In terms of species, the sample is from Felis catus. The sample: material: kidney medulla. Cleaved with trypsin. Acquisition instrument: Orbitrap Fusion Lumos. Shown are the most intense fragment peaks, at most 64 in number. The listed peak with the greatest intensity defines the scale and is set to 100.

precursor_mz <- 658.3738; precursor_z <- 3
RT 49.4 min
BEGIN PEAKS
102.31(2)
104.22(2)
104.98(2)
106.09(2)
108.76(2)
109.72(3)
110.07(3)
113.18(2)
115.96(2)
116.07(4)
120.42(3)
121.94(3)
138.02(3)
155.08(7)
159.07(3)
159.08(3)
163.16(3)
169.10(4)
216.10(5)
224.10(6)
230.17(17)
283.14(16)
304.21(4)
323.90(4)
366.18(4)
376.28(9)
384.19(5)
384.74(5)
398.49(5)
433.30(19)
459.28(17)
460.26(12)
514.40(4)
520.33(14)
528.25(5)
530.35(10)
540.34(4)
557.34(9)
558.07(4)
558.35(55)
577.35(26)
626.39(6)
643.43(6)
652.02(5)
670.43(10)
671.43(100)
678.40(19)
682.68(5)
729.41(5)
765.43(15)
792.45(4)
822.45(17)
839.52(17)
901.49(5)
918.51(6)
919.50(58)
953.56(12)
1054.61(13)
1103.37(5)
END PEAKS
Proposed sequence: (tmt)-GATVLPANTPGSTGSGK(tmt)
Certainty: confident, 99%
Other possibilities: nothing close
Modified residues: a TMT 6/10/11-plex tag on the N-terminus and a TMT 6/10/11-plex tag on K17
Elemental formula: C79[13C]8H147N21[15N]2O28
Calculated monoisotopic mass: 1972.0995 Da
Intensity explained: 78%
Backbone bonds with an ion: 13 of 16
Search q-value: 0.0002
Protein's organism: Felis catus
Fragment assignments:
ion	m/z
int PG	155.08
int TG	159.08
int PA	169.10
int NT	216.10
cleaved tag	230.17
int PAN	283.14
y1	376.28
int PANT	384.19
y2	433.30
b3	459.28
y8 2+	460.26
y3	520.33
a4	530.35
b4-H2O	540.34
b4	558.35
y4	577.35
a5	643.43
b5	671.43
y5	678.40
y6	765.43
y7	822.45
b7	839.52
y8-H2O	901.49
y8	919.50
b8	953.56
b9	1054.61